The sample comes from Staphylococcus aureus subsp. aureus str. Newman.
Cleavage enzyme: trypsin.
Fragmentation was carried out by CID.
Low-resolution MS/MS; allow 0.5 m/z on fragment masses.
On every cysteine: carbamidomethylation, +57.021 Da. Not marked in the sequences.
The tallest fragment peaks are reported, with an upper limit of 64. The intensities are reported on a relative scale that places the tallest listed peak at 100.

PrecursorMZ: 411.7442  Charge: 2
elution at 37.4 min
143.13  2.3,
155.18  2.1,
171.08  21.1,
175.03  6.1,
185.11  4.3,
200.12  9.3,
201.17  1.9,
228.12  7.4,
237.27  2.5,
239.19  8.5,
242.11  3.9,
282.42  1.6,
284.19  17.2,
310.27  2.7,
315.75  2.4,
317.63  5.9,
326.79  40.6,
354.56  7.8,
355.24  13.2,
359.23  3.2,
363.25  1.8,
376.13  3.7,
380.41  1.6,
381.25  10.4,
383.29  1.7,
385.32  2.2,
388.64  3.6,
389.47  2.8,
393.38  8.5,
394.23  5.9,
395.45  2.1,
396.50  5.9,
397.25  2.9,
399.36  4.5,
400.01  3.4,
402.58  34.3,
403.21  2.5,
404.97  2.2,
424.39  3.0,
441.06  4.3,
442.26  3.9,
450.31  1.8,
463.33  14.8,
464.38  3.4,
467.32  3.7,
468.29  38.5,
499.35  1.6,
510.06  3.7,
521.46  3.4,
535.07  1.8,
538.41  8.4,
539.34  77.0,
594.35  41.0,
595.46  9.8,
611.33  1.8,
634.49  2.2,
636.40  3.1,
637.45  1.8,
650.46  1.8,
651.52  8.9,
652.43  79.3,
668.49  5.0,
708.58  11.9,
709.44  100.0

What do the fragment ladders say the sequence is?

Given a precursor m/z of 411.7442 and a charge of 2+, the neutral mass equals 821.474 Da.

y series read C-terminus first; origin at water plus a proton (19.018):
y? 155.18: +136.16 = a gap, left open
y? 381.25: +226.07 = possibly E + P, or L/I + L/I (order not shown)
y? 468.29: +87.04 = S
y? 539.34: +71.05 = A
y? 652.43: +113.09 = L/I
y? 709.44: +57.01 = G
From the last y ion up to MH+: 113.04 = L/I

b ladder (N-terminus first), start = proton (1.007):
b2 171.08: +170.07 = possibly A + V, or G + L/I (order not shown)
b4 355.24: +184.16 = possibly A + L/I, or P + S (order not shown)
b? 668.49: +313.25 = a gap, left open
Going from the last b ion to the whole peptide (MH+ minus water): 135.98 = a gap, left open

Partial sequence: LGLAS{226.07}{136.16}. L stands for leucine or isoleucine, which have the same mass.

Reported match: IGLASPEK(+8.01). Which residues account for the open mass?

- PE: calculated 226.095, observed 226.07
- K(+8.01): calculated 136.109, observed 136.16
Its calculated mass is 821.474 Da, and the precursor gives 821.474.

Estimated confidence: very strong
Labelled peaks:
- 143.13: a2
- 155.18: y1
- 171.08: b2
- 284.19: y2 or b3
- 326.79: y6 2+
- 355.24: b4
- 381.25: y3
- 402.58: parent-H2O 2+
- 450.31: y4-H2O
- 468.29: y4
- 539.34: y5
- 652.43: y6
- 668.49: b7
- 709.44: y7